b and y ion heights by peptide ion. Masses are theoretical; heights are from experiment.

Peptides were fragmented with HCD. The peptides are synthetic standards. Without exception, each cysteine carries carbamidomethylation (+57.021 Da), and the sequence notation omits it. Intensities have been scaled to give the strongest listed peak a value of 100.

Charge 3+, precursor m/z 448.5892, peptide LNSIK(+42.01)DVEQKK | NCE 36
147.113  39% <y1>
228.134  28% <b2>
275.208  46% <y2>
315.166  31% <b3>
403.266  33% <y3>
458.759  41% <y7 2+>
515.301  10% <y8 2+>
532.309  37% <y4>
558.817  6% <y9 2+>
631.377  43% <y5>
746.404  95% <y6>
916.510  100% <y7>

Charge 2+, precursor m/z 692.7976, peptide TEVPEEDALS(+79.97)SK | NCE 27
147.113  1% <y1>
231.098  100% <b2>
330.166  28% <b3>
401.143  2% <y3>
514.227  2% <y4>
528.218  29% <y9 2+>
577.753  12% <y10 2+>
585.264  3% <y5>
700.291  2% <y6>
829.334  2% <y7>
1055.429  80% <y9>
1154.498  9% <y10>

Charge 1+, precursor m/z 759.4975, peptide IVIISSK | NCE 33
147.113  9% <y1>
213.160  100% <b2>
234.145  17% <y2>
321.177  60% <y3>
326.244  79% <b3>
434.261  50% <y4>
439.328  10% <b4>
526.360  5% <b5>
547.345  27% <y5>
613.392  1% <b6>
646.413  6% <y6>

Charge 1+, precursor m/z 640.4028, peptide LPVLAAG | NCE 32
147.076  5% <y2>
211.144  43% <b2>
218.114  2% <y3>
310.213  100% <b3>
331.198  7% <y4>
423.297  34% <b4>
494.334  25% <b5>
527.319  10% <y6>
565.371  13% <b6>

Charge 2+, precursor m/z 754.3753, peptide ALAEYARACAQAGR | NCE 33
175.119  54% <y1>
185.128  78% <b2>
232.140  18% <y2>
256.166  42% <b3>
303.178  18% <y3>
385.208  27% <b4>
431.236  12% <y4>
502.273  13% <y5>
548.271  13% <b5>
562.275  100% <y10 2+>
626.796  9% <y11 2+>
662.304  38% <y6>
718.857  7% <y13 2+>
733.341  95% <y7>
775.410  22% <b7>
846.447  7% <b8>
1006.477  8% <b9>
1077.515  16% <b10>
1205.573  24% <b11>
1276.610  13% <b12>
1333.632  31% <b13>

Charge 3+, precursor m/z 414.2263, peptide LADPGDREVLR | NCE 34
175.119  8% <y1>
185.128  4% <b2>
336.711  7% <y5 2+>
387.271  2% <y3>
422.735  2% <y7 2+>
471.262  100% <y8 2+>
516.314  2% <y4>
528.775  1% <y9 2+>
564.294  3% <y10 2+>

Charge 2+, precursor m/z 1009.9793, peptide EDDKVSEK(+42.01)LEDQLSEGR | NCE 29
175.119  6% <y1>
232.140  15% <y2>
448.215  13% <y4>
488.199  10% <b4>
587.267  50% <b5>
689.358  43% <y6>
804.385  23% <y7>
830.431  13% <y14 2+>
887.945  51% <y15 2+>
933.427  40% <y8>
1046.511  42% <y9>
1216.617  42% <y10>
1345.659  15% <y11>
1432.691  100% <y12>
1531.760  37% <y13>

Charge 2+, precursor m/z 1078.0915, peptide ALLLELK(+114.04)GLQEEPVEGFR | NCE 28
175.119  8% <y1>
185.128  6% <b2>
298.213  25% <b3>
322.187  3% <y2>
379.209  17% <y3>
411.297  10% <b4>
508.251  11% <y4>
540.339  30% <b5>
607.320  2% <y5>
653.423  17% <b6>
704.373  55% <y6>
751.884  6% <y12 2+>
808.426  12% <y13 2+>
833.415  22% <y7>
872.947  8% <y14 2+>
895.561  31% <b7>
929.489  16% <y15 2+>
952.583  6% <b8>
962.458  24% <y8>
986.031  11% <y16 2+>
1065.667  13% <b9>
1090.516  36% <y9>
1193.725  6% <b10>
1203.600  14% <y10>
1260.622  100% <y11>
1322.768  7% <b11>
1451.810  12% <b12>
1502.760  31% <y12>
1615.844  14% <y13>
1647.932  2% <b14>
1744.886  9% <y14>
1776.974  1% <b15>
1857.970  2% <y15>